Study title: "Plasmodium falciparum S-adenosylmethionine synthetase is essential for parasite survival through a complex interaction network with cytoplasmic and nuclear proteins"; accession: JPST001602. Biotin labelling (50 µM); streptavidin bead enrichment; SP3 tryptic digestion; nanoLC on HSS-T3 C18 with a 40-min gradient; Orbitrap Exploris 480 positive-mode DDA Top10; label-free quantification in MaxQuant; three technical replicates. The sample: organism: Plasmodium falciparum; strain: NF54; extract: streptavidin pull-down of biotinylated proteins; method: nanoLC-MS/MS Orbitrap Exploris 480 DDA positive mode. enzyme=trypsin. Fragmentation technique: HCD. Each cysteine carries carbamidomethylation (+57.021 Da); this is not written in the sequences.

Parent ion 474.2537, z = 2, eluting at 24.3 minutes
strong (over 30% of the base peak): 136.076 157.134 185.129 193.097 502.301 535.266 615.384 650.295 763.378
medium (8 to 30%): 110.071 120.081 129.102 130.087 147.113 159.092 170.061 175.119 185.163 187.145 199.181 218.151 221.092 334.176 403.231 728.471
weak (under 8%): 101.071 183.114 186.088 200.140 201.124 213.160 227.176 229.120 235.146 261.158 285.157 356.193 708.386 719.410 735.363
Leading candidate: AILDSCLR
Probability correct: 0.98
Not ruled out: none close
Calculated monoisotopic mass: 946.4906 Da
Bonds covered: 4 of 7
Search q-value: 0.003
Measured neutral mass: 946.493 Da
Residues whose order the peaks leave open: A1-I2, S5-L7
Fragment annotation: a2 = 157.134, y6 = 763.378, y5 = 650.295, y4 = 535.266, b2 = 185.129, y1 = 175.119